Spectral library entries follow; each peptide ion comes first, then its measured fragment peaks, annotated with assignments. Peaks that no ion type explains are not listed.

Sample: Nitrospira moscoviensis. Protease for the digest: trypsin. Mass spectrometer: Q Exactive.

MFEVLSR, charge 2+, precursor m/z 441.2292
[72.081, 499] (Imm-V)
[84.045, 181] (Imm-E-H2O)
[86.097, 751] (Imm-L/I)
[102.055, 132] (Imm-E)
[104.053, 750] (Imm-M)
[112.087, 75] (Imm-R-NH3)
[120.080, 375] (Imm-F)
[158.093, 60] (y1-NH3)
[175.118, 221] (y1)
[183.112, 114] (internal-LS-H2O)
[201.122, 1000] (internal-LS)
[229.118, 153] (internal-EV)
[245.123, 153] (y2-NH3)
[249.121, 67] (internal-FE-CO)
[251.120, 572] (a2)
[277.118, 82] (internal-FE)
[279.115, 140] (b2)
[358.208, 57] (y3-NH3)
[375.231, 123] (y3)
[408.155, 56] (b3)
[474.303, 244] (y4)
[585.326, 62] (y5-H2O)
[603.342, 361] (y5)
[750.409, 210] (y6)
Chance of being right: 0.99

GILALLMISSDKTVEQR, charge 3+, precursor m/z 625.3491
[143.117, 1000] (a2)
[171.111, 359] (b2)
[175.118, 322] (y1)
[284.196, 378] (b3)
[298.210, 592] (internal-ILA)
[303.176, 310] (y2)
[358.213, 133] (internal-LLM)
[429.249, 157] (internal-ALLM)
[432.215, 170] (y3)
[525.264, 190] (y9^2)
[531.287, 137] (y4)
[581.808, 191] (y10^2)
[632.333, 228] (y5)
[647.324, 199] (y11^2)
[760.429, 284] (y6)
[962.499, 200] (y8)
[1049.514, 700] (y9)
[1162.608, 404] (y10)
[1293.660, 112] (y11)
[1294.659, 139] (y11+i)
Chance of being right: 0.99

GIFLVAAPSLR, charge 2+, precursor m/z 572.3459
[86.096, 809] (Imm-L/I)
[120.080, 1000] (Imm-F)
[143.117, 308] (a2)
[158.091, 57] (y1-NH3)
[171.112, 295] (b2)
[173.127, 175] (internal-SL-CO)
[175.118, 348] (y1)
[185.164, 287] (internal-LV-CO)
[201.123, 51] (internal-SL)
[213.159, 125] (internal-LV)
[233.165, 219] (internal-IF-CO)
[261.159, 150] (internal-IF)
[271.177, 67] (y2-NH3)
[318.179, 379] (b3)
[455.258, 155] (y4-NH3)
[472.283, 172] (y4)
[543.322, 167] (y5)
[614.358, 486] (y6)
[713.429, 354] (y7)
[826.503, 131] (y8)
Chance of being right: 0.99

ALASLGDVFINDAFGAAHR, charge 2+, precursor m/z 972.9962
[157.132, 358] (a2)
[159.075, 229] (internal-AS)
[173.128, 121] (internal-SL-CO)
[175.118, 404] (y1)
[185.127, 689] (b2)
[201.123, 113] (internal-SL)
[215.103, 110] (internal-DV)
[256.165, 262] (b3)
[286.138, 232] (internal-LGD)
[312.180, 202] (y2)
[325.186, 388] (b4-H2O)
[329.181, 109] (internal-ASLG)
[343.196, 221] (b4)
[511.275, 246] (y5)
[729.374, 815] (y7)
[958.443, 796] (y9)
[1071.520, 509] (y10)
[1218.595, 1000] (y11)
[1317.667, 176] (y12)
[1432.676, 144] (y13)
[1489.699, 793] (y14)
[1602.816, 130] (y15)
Chance of being right: 0.99